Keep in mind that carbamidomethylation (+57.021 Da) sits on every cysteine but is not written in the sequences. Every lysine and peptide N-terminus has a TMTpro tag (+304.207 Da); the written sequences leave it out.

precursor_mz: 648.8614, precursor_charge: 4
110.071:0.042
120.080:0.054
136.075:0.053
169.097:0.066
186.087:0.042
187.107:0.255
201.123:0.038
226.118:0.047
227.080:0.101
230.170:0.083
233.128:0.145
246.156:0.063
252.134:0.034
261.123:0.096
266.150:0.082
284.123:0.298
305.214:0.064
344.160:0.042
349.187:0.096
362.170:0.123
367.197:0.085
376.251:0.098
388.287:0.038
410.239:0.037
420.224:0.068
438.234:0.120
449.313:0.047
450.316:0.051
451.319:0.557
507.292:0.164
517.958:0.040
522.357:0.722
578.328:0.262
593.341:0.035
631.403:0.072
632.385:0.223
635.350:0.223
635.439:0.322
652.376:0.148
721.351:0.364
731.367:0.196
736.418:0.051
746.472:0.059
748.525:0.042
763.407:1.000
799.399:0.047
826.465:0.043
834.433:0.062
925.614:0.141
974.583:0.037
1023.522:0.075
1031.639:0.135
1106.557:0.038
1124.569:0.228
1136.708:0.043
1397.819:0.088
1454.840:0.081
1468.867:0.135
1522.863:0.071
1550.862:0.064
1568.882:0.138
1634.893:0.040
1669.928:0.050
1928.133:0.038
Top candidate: AMAGQPYTPPATAPADILAK
ID confidence: 99%
Modified residues: only the fixed ones; Precursor neutral mass: 2591.416 Da
Ions assigned: 136.08 immonium Y, 169.10 PA internal, 186.09 GQ internal, 226.12 QP internal, 233.13 PY-CO internal, 261.12 PY internal, 266.15 PPA internal, 284.12 PAD internal, 305.21 tag ion, 344.16 PYT-H2O internal, 362.17 PYT internal, 367.20 TPPA internal, 376.25 b1, 438.23 PPATA internal, 451.32 y1, 507.29 b2, 522.36 y2, 578.33 b3, 635.35 b4, 635.44 y3, 748.53 y4, 763.41 b5, 1023.52 b7, 1031.64 y7, 1106.56 b8-H2O, 1124.57 b8, 1468.87 y12

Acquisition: The peptides come from proteins digested with trypsin. The instrument in this experiment was Orbitrap Exploris 480. Note that fragments of known charge are reported as if singly charged.